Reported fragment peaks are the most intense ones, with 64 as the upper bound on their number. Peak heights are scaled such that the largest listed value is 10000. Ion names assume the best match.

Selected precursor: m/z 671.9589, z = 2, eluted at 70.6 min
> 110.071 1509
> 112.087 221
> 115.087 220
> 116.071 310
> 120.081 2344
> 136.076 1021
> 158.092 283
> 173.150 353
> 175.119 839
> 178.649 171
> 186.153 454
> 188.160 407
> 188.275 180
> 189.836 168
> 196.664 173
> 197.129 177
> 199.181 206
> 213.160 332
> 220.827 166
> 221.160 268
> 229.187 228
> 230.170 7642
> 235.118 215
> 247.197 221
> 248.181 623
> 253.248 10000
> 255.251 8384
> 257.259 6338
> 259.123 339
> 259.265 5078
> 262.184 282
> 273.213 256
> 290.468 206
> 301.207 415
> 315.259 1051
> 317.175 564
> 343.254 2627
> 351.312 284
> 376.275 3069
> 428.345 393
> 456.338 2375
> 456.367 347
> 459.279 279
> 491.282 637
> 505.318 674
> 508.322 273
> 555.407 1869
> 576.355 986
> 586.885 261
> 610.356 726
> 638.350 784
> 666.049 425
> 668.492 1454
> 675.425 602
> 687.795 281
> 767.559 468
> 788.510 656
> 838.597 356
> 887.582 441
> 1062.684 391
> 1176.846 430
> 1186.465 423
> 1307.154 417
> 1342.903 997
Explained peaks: whole tag at 230.170 | a1 at 315.259 | b1 at 343.254 | y1 at 376.275 | a2 at 428.345 | b2 at 456.338 | y2 at 505.318 | b3 at 555.407 | y3 at 576.355 | b4 at 668.492 | y4 at 675.425 | b5 at 767.559 | y5 at 788.510 | b6 at 838.597 | y6 at 887.582 | precursor at 1342.903
Putative IDs:
- (tmt)-LLVLVAEK(tmt) [high]
Mods: a TMT 6/10/11-plex tag on the N-terminus and a TMT 6/10/11-plex tag on K8
Bond coverage: 7 of 7
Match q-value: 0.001
Observed mass: 1341.903 Da
Residues whose order the peaks leave open: none

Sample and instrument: Sample organism: Lathyrus oleraceus subsp. oleraceus. Sample conditions: material: seed protein isolate. Proteins were subjected to digestion with trypsin. MS instrument: Q Exactive.